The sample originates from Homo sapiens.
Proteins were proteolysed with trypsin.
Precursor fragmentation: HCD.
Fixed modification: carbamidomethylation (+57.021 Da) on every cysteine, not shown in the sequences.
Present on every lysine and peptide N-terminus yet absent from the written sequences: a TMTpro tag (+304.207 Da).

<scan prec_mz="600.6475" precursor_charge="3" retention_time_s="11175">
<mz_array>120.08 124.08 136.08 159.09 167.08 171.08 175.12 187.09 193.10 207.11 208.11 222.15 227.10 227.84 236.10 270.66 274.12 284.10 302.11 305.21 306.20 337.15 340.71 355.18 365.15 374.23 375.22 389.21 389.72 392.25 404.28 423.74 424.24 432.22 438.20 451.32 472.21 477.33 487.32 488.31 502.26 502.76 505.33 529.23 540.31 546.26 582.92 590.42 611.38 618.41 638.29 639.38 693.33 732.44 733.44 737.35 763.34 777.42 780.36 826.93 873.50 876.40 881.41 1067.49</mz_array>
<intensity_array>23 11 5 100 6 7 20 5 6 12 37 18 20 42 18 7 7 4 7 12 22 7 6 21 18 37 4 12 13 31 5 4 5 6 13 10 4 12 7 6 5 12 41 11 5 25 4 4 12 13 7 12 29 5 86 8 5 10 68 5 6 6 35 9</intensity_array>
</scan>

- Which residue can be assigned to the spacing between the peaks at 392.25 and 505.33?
  That is a gap of 113.08, so it matches leucine or isoleucine (L/I) (residue mass 113.08).

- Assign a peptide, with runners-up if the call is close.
  SILDWTSFNQER [confident, 99%]

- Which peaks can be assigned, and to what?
  m/z 120.08: imm F
m/z 159.09: imm W
m/z 175.12: y1+
m/z 274.12: int DW-CO
m/z 302.11: int DW
m/z 305.21: tag ion
m/z 392.25: b1+
m/z 432.22: y3+
m/z 477.33: a2+
m/z 487.32: b2-H2O+
m/z 505.33: b2+
m/z 529.23: y4-NH3+
m/z 546.26: y4+
m/z 590.42: a3+
m/z 618.41: b3+
m/z 693.33: y5+
m/z 733.44: b4+
m/z 763.34: y6-NH3+
m/z 780.36: y6+
m/z 881.41: y7+
m/z 1067.49: y8+